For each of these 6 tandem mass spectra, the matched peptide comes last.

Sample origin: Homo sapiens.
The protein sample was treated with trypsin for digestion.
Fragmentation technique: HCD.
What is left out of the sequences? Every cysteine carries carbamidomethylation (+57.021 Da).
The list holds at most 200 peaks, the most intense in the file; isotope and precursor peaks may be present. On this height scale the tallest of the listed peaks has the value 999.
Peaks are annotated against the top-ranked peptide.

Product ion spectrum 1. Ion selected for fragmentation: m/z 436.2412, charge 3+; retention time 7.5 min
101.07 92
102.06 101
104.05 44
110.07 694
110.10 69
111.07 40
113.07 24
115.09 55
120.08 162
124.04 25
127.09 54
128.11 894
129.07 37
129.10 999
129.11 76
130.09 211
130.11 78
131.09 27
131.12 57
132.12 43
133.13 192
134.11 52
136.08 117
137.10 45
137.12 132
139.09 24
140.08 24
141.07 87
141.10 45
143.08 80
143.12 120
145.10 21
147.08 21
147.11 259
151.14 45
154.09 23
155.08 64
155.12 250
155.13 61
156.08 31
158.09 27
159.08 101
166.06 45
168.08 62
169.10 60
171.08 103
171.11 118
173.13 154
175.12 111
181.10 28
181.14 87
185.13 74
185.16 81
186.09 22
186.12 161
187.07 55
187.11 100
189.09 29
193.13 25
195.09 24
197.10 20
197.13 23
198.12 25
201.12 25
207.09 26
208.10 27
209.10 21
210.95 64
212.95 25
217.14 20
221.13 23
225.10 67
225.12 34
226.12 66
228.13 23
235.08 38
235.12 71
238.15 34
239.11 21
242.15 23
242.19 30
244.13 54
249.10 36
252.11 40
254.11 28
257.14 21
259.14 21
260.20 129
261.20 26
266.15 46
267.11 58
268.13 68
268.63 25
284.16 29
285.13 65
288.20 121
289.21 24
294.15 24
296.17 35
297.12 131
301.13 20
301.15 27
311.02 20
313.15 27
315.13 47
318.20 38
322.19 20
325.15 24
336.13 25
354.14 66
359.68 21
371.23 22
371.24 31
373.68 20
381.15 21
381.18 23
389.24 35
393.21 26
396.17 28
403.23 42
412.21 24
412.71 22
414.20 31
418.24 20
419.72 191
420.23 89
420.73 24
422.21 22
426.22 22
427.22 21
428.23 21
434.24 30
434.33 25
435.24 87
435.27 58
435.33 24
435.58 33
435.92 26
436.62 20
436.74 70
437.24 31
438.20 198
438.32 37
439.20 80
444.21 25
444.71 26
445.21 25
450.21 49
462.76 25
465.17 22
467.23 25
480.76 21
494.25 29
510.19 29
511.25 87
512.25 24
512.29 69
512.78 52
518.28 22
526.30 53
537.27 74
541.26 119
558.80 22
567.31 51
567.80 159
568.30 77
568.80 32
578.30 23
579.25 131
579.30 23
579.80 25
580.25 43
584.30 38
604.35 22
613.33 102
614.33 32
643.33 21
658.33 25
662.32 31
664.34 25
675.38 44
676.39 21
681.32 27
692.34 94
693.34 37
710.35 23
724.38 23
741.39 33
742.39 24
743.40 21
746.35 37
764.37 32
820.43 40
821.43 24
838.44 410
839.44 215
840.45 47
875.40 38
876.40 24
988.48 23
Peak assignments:
129.10 → y1-H2O
128.11 → a1
110.07 → imm H
838.44 → y7
147.11 → y1
839.44 → y7 M+1
130.09 → y1-NH3
419.72 → y7^2
567.80 → y10-NH3^2
579.25 → internal PQSHE
260.20 → y2
613.33 → y5
102.06 → imm E
692.34 → internal PQSHEL
101.07 → imm Q
420.23 → y7^2 M+1
130.11 → y1-H2O M+1
568.30 → y10-NH3^2 M+1
129.11 → a1 M+1
512.29 → y9^2
354.14 → internal SHE
526.30 → y4
512.78 → y9^2 M+1
567.31 → y10-H2O^2
450.21 → internal PQSH
840.45 → y7 M+2
266.15 → b2-H2O
580.25 → internal PQSHE M+1
111.07 → imm H M+1
820.43 → y7-H2O
693.34 → internal PQSHEL M+1
389.24 → y3
741.39 → y6
614.33 → y5 M+1
568.80 → y10-NH3^2 M+2
242.19 → y2-H2O
284.16 → b2
313.15 → internal PQS
131.09 → y1-NH3 M+1
261.20 → y2 M+1
467.23 → internal SHEL
336.13 → internal SHE-H2O
821.43 → y7-H2O M+1
742.39 → y6 M+1
420.73 → y7^2 M+2
371.23 → y3-H2O
743.40 → y6 M+2
First choice: (+42.01)-LQGKPQSHELK
Match confidence: high, 99%
Calculated monoisotopic mass: 1305.7041 Da

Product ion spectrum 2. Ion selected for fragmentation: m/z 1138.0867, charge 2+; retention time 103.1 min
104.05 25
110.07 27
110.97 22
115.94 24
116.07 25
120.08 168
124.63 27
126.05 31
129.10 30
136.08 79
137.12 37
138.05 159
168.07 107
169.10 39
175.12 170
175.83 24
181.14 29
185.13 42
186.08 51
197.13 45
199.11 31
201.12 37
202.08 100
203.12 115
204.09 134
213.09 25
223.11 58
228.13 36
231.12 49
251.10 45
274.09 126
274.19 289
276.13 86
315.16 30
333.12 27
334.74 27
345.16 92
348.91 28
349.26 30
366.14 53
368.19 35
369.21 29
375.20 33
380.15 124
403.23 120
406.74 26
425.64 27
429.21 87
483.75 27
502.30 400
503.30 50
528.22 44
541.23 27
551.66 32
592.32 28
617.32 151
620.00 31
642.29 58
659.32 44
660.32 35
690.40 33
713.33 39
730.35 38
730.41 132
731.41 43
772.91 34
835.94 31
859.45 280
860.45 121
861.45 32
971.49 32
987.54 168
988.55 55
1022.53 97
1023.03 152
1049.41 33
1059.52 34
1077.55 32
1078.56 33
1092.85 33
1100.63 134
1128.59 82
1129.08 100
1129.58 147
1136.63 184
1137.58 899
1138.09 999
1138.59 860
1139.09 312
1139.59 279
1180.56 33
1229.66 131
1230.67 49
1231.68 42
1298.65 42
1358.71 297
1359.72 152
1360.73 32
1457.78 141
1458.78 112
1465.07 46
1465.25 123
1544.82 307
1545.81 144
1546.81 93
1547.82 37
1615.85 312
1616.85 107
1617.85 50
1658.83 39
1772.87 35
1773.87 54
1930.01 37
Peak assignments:
1138.09 → prec^2 M+1
1137.58 → prec^2
1138.59 → prec^2 M+2
502.30 → y4
1615.85 → y14
1139.09 → prec^2 M+3
1544.82 → y13
1358.71 → y11
274.19 → y2
859.45 → y7
175.12 → y1
987.54 → y8
1359.72 → y11 M+1
1023.03 → y18^2 M+1
617.32 → y5
1457.78 → y12
1100.63 → y9
730.41 → y6
1229.66 → y10
860.45 → y7 M+1
403.23 → y3
203.12 → a2
1458.78 → y12 M+1
1616.85 → y14 M+1
202.08 → internal NS
1022.53 → y18^2
345.16 → b3
429.21 → internal NSNL
1128.59 → prec-H2O^2
642.29 → b6-NH3
988.55 → y8 M+1
1773.87 → b16 M+1
1617.85 → y14 M+2
503.30 → y4 M+1
1230.67 → y10 M+1
231.12 → b2
528.22 → b5-H2O
659.32 → b6
731.41 → y6 M+1
185.13 → internal LA
1231.68 → y10 M+2
713.33 → b7-NH3
730.35 → b7
1930.01 → y17
228.13 → internal NL
660.32 → b6 M+1
1772.87 → b16
772.91 → y13^2
861.45 → y7 M+2
1360.73 → y11 M+2
315.16 → internal SNL
104.05 → imm M
First choice: MVNSNLASVEELKEIDVEVR as its M+1 isotope
Match confidence: fairly high, 90%
Calculated monoisotopic mass: 2273.1573 Da

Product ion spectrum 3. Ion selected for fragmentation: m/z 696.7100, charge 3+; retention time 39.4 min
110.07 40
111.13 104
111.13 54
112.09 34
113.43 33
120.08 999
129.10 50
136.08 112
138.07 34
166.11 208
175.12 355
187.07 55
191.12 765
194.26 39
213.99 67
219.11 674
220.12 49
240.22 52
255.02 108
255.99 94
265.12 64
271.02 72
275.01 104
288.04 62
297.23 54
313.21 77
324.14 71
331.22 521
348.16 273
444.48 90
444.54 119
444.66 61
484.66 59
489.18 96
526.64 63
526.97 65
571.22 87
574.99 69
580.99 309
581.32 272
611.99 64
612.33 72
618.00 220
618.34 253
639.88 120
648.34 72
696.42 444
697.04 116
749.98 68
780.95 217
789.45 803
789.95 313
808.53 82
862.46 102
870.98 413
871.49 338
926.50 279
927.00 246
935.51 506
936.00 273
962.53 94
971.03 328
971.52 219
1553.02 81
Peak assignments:
120.08 → imm F
789.45 → y13^2
191.12 → a2
219.11 → b2
331.22 → y2
935.51 → y15^2
870.98 → y14^2
175.12 → y1
871.49 → y14^2 M+1
971.03 → y16^2
789.95 → y13^2 M+1
580.99 → y14^3
926.50 → y15-H2O^2
936.00 → y15^2 M+1
348.16 → b3
581.32 → y14^3 M+1
927.00 → y15-H2O^2 M+1
971.52 → y16^2 M+1
166.11 → y2^2
639.88 → y10^2
136.08 → imm Y
313.21 → y2-H2O
187.07 → internal GE
220.12 → b2 M+1
110.07 → imm H
First choice: FAEYGEIKNIHLNLDRR
Match confidence: fairly high, 90%
Calculated monoisotopic mass: 2087.0912 Da

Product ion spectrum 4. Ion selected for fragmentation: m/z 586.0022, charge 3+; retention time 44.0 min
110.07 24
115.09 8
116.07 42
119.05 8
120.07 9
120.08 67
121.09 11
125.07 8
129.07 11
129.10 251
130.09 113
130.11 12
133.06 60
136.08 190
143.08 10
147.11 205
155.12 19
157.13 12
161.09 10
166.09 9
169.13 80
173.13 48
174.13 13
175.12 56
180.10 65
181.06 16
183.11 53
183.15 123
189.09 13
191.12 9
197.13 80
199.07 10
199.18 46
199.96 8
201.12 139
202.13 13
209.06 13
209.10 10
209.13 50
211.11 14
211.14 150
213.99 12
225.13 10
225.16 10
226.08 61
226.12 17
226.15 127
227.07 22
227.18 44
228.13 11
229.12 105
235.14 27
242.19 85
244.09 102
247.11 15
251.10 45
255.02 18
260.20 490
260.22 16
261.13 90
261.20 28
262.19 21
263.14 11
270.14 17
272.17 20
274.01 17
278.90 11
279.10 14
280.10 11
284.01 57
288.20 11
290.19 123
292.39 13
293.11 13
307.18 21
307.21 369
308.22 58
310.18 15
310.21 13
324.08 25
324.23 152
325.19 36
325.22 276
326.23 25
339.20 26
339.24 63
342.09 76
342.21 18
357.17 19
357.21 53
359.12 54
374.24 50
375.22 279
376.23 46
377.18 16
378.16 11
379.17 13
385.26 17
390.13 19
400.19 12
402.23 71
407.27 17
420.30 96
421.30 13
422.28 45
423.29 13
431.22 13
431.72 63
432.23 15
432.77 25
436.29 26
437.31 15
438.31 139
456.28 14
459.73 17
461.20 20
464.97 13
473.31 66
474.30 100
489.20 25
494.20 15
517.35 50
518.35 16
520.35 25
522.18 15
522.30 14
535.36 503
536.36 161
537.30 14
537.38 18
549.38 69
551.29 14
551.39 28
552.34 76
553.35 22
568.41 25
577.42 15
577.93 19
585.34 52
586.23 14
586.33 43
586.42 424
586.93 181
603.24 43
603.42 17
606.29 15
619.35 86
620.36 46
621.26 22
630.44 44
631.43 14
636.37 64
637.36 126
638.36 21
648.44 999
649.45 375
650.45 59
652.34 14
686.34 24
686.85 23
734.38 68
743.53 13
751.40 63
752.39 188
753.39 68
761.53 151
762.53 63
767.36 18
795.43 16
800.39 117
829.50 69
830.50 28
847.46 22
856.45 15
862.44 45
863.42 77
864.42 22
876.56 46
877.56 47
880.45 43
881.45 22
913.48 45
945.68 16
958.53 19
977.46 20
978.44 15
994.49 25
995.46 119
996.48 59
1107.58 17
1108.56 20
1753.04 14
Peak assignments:
648.44 → b6
535.36 → b5
260.20 → y2
649.45 → b6 M+1
307.21 → b3-H2O
375.22 → y3
325.22 → b3
129.10 → y1-H2O
147.11 → y1
136.08 → imm Y
752.39 → y6
536.36 → b5 M+1
324.23 → internal PLL
761.53 → b7
211.14 → internal PL
201.12 → internal LD-CO
226.15 → b2
637.36 → y5
183.15 → internal PL-CO
995.46 → y8
130.09 → y1-NH3
229.12 → internal LD
244.09 → internal DQ
474.30 → y4
242.19 → y2-H2O
169.13 → internal PV-CO
197.13 → internal PV
863.42 → y7-NH3
552.34 → internal PLLLD
734.38 → y6-H2O
753.39 → y6 M+1
762.53 → b7 M+1
431.72 → y7-H2O^2
650.45 → b6 M+2
308.22 → b3-H2O M+1
359.12 → internal DQD
357.21 → y3-H2O
209.13 → b2-NH3
517.35 → b5-H2O
877.56 → b8 M+1
199.18 → internal LL-CO
876.56 → b8
376.23 → y3 M+1
251.10 → internal DY-CO
422.28 → b4
862.44 → y7-H2O
630.44 → b6-H2O
227.18 → internal LL
880.45 → y7
261.20 → y2 M+1
235.14 → internal YV-CO
326.23 → b3 M+1
520.35 → internal PVPLL
553.35 → internal PLLLD M+1
864.42 → y7-NH3 M+1
638.36 → y5 M+1
1108.56 → y9
977.46 → y8-H2O
342.21 → internal LLD
407.27 → internal PVPL
518.35 → b5-H2O M+1
978.44 → y8-NH3
432.23 → y7-H2O^2 M+1
437.31 → internal PLLL
631.43 → b6-NH3
279.10 → internal DY
456.28 → y4-H2O
743.53 → b7-H2O
202.13 → internal LD-CO M+1
310.21 → internal VPL
130.11 → y1-H2O M+1
263.14 → internal YV
First choice: KPVPLLLDQDYVN(+0.98)LK
Match confidence: high, 98%
Calculated monoisotopic mass: 1754.9818 Da

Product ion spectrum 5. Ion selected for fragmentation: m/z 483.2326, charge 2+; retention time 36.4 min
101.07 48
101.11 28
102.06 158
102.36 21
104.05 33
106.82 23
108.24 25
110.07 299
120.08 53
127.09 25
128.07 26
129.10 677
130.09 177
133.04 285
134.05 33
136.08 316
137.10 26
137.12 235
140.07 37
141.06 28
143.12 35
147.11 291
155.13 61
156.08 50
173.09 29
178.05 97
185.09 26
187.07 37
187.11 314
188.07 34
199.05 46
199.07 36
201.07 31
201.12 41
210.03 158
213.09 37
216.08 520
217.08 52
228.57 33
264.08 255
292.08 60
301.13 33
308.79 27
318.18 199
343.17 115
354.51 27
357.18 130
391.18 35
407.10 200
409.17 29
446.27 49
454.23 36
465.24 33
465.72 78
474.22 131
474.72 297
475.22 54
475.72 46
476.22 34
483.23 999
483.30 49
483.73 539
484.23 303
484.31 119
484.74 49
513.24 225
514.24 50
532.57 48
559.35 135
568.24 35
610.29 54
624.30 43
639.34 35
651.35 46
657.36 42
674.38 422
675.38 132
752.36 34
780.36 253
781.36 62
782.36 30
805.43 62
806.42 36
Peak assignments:
483.23 → prec^2
129.10 → y1-H2O
483.73 → prec^2 M+1
674.38 → y6
484.23 → prec^2 M+2
474.72 → prec-NH3^2
147.11 → y1
133.04 → a1
264.08 → a2
407.10 → b3
318.18 → y3
130.09 → y1-NH3
559.35 → y5
675.38 → y6 M+1
474.22 → prec-H2O^2
805.43 → y7
292.08 → b2
475.22 → prec-NH3^2 M+1
446.27 → y4
475.72 → prec-NH3^2 M+2
657.36 → y6-NH3
104.05 → imm M
134.05 → a1 M+1
101.11 → imm K
First choice: CMDLKGNK
Match confidence: high, 99%
Calculated monoisotopic mass: 964.4470 Da

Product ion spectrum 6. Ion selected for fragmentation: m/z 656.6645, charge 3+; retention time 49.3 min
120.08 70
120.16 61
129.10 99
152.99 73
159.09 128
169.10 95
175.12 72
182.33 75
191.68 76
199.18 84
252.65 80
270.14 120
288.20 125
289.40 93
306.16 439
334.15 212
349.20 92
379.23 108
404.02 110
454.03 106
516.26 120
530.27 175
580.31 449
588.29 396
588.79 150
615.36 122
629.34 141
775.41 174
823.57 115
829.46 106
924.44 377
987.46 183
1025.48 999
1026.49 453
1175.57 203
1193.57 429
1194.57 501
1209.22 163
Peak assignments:
1025.48 → y8
1194.57 → y10 M+1
1026.49 → y8 M+1
580.31 → y4
306.16 → a2
1193.57 → y10
588.29 → y10-H2O^2
924.44 → y7
334.15 → b2
1175.57 → y10-H2O
775.41 → b6
588.79 → y10-H2O^2 M+1
629.34 → b5-H2O
159.09 → imm W
288.20 → y2
270.14 → internal PAT
516.26 → b4-H2O
169.10 → internal PA
175.12 → y1
120.08 → imm F
First choice: WFVTIQPATSEQYELR
Match confidence: fairly high, 90%
Calculated monoisotopic mass: 1966.9789 Da